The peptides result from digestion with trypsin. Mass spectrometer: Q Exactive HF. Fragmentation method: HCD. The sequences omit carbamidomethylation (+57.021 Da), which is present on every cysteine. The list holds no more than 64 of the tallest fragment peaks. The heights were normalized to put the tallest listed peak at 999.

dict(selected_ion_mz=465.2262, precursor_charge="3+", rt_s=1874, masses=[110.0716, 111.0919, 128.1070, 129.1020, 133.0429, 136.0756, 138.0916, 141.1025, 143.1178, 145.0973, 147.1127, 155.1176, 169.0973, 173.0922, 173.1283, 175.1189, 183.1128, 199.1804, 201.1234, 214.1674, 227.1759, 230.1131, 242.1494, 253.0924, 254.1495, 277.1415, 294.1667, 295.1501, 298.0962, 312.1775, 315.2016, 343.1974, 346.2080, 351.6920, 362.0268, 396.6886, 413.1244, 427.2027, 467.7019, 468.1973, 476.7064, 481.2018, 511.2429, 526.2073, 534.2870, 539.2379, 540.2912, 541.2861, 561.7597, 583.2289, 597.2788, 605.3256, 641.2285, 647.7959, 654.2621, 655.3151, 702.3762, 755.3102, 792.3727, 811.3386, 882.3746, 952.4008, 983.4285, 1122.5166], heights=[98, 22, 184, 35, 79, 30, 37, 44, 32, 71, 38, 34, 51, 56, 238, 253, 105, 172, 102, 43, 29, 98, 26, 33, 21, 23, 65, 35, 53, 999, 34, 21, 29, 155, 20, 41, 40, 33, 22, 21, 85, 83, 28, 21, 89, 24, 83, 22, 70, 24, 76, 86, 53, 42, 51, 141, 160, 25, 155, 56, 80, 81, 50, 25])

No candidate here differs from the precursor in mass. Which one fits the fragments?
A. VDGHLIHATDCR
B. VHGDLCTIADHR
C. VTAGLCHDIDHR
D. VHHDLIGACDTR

The peptide is VTAGLCHDIDHR (C). Compare the matched b and y ions: 2 for A, 4 for B, 14 for C and 4 for D.

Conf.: near certain
Fragment annotation:
mz,ion
312.1775,y2
175.1189,y1
173.1283,a2
792.3727,y6
655.3151,y5
183.1128,b2-18
201.1234,b2
230.1131,internal-TAG
110.0716,H immonium
476.7064,y7^2
540.2912,y4
481.2018,internal-HDID
952.4008,y7
133.0429,C(cam) immonium
597.2788,y10^2
145.0973,internal-TA-28
561.7597,y9^2
294.1667,y2-18
173.0922,internal-TA
298.0962,internal-CH
647.7959,y11^2
396.6886,y6^2
413.1244,internal-CHD
295.1501,y2-17
427.2027,y3
253.0924,internal-HD
242.1494,internal-AGL
1122.5166,y9
467.7019,y7-18^2
468.1973,y7-17^2
343.1974,internal-TAGL
526.2073,internal-LCHD
254.1495,b3-18